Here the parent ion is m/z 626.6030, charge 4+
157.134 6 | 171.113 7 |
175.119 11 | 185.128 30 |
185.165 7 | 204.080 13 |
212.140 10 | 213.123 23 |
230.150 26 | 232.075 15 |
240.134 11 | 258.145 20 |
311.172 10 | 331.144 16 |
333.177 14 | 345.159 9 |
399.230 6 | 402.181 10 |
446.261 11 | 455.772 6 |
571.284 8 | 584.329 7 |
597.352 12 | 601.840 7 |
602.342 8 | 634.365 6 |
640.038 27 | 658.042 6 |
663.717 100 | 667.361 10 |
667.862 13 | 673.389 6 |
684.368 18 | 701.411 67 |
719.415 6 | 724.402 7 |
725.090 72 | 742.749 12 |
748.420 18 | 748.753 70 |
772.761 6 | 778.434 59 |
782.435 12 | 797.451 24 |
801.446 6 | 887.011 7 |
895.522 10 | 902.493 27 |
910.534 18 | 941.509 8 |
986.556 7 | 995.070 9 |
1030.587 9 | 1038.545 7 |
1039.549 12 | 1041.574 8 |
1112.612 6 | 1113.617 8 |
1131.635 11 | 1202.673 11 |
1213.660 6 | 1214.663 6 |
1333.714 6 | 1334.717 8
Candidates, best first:
1. GLC[Carbamidomethyl]AIAQAESLRYKLTGGLAVRR	very likely
Mods: carbamidomethylation on C3; Formula: C108H187N35O31S; Monoisotopic mass: 2502.3853 Da; Explained intensity: 47%; Bond coverage: 7 of 22; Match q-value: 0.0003; Measured neutral mass: 2502.383 Da; Residues the ladder does not order: G1-L2, A8-R22
Ions assigned: 663.717 y18+++; 725.090 y20+++; 701.411 y19+++; 778.434 y21+++; 185.128 AI internal; 640.038 y17+++; 331.144 b3; 232.075 C[Carbamidomethyl]A internal; 204.080 C[Carbamidomethyl]A-CO internal; 597.352 y16+++; 175.119 y1; 895.522 y16++; 402.181 b4; 995.070 y18++; 345.159 LC[Carbamidomethyl]A internal; 171.113 b2; 887.011 y16-NH3++; 986.556 y18-NH3++; 157.134 AI-CO internal

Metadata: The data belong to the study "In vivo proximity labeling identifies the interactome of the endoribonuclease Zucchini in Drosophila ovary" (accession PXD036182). Species sampled: Drosophila melanogaster. Recorded for this sample: material: ovary; genotype: transgenic Zucchini-TurboID; treatment: bait: Zucchini-TurboID; extract: streptavidin-enriched biotinylated peptides. The protease used was trypsin. These are HCD spectra acquired on Orbitrap Eclipse.